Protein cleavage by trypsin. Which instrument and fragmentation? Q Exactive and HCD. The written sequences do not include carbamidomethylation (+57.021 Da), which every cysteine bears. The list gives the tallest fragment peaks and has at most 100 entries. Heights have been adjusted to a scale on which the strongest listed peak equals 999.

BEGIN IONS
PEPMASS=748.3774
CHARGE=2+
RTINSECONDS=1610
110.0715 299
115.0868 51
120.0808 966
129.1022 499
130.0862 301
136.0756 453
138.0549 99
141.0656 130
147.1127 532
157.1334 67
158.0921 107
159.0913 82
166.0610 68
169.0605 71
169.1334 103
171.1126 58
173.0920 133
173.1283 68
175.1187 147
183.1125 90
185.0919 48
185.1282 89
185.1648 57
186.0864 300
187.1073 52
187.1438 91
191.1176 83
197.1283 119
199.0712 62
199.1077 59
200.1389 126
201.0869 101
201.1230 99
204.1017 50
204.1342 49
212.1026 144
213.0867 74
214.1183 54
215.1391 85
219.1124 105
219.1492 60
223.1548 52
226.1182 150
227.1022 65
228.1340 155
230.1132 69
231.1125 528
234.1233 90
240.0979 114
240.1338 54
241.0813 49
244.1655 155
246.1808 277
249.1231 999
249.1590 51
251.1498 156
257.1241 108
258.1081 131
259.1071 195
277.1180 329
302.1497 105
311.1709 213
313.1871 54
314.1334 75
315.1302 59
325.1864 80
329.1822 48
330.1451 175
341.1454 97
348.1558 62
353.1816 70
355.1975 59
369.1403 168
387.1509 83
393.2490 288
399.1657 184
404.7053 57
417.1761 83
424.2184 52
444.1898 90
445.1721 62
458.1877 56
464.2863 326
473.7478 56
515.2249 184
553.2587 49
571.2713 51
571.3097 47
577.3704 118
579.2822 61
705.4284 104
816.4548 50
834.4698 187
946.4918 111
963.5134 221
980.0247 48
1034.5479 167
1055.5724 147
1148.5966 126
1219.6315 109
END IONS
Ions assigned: 147.1127 = y1 +K; 246.1808 = y2 +V; 393.2490 = y3 +F; 464.2863 = y4 +A; 577.3704 = y5 +I; 705.4284 = y6 +Q; 834.4698 = y7 +E; 963.5134 = y8 +E; 1034.5479 = y9 +A; 1148.5966 = y10 +N; 1219.6315 = y11 +A; 277.1180 = b2 +EF; 348.1558 = b3 +A; 129.1022 = y1-H2O; 130.0862 = y1-NH3; 816.4548 = y7-H2O; 946.4918 = y8-NH3; 473.7478 = y8-NH3++; 259.1071 = b2-H2O; 330.1451 = b3-H2O; 444.1898 = b4-H2O; 445.1721 = b4-NH3; 515.2249 = b5-H2O; 249.1231 = a2; 157.1334 = internal IA-CO; 158.0921 = internal AN-CO; 173.0920 = internal AE-CO; 185.1282 = internal IA; 186.0864 = internal AN; 191.1176 = internal FA-CO; 201.0869 = internal AE; 219.1124 = internal FA; 230.1132 = internal EQ-CO; 240.0979 = internal EQ-H2O; 257.1241 = internal ANA; 258.1081 = internal EQ; 313.1871 = internal QIA; 315.1302 = internal NAE; 369.1403 = internal EEQ-H2O; 387.1509 = internal EEQ; 458.1877 = internal AEEQ; 120.0808 = imm F
ID: EFANAEEQIAFVK
Confidence: near certain, 99%
Formula: C68H102N16O22; Precursor error: +3.2 ppm; Intensity explained: 58%; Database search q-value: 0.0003; Measured neutral mass: 1494.740 Da; Order not shown by the fragments: E1-F2